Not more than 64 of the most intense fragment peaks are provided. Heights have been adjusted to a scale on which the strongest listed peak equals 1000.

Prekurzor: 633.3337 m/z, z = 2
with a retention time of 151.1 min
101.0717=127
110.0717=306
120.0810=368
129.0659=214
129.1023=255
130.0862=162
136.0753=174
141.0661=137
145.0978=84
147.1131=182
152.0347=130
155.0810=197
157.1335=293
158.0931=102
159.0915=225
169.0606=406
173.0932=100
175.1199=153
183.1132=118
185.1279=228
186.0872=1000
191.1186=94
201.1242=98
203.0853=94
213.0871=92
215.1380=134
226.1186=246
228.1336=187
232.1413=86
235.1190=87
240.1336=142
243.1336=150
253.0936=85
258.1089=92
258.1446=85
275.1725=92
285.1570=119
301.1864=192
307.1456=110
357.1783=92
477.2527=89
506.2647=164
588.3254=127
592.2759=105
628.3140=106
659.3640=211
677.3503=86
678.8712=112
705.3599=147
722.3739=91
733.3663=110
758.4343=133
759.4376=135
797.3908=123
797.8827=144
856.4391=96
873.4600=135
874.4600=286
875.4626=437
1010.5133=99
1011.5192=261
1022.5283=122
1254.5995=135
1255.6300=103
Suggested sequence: ATAFGILN(deam)GLC(cam)K
P(correct): 99%
Chemical formula: C56H92N14O17S | Cleavages seen: 8 of 11 | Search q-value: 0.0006 | From protein: Synaptic vesicle glycoprotein 2B (SV2B, Q7L1I2) | Residues: 624-635 | Taxon: Homo sapiens
Identified fragments: 120.0810: imm(F); 129.1023: y1-H2O; 130.0862: y1-NH3; 145.0978: a2; 147.1131: y1; 155.0810: b2-H2O; 173.0932: b2; 226.1186: b3-H2O; 307.1456: y2; 477.2527: y4; 592.2759: y5; 705.3599: y6; 875.4626: y8; 1022.5283: y9

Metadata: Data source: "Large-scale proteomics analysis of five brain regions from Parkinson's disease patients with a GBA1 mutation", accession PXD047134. Sample species: Homo sapiens. The sample: material: brain tissue; clinical group: control. The digest was prepared with trypsin. MS/MS on Q Exactive HF, fragmentation by HCD.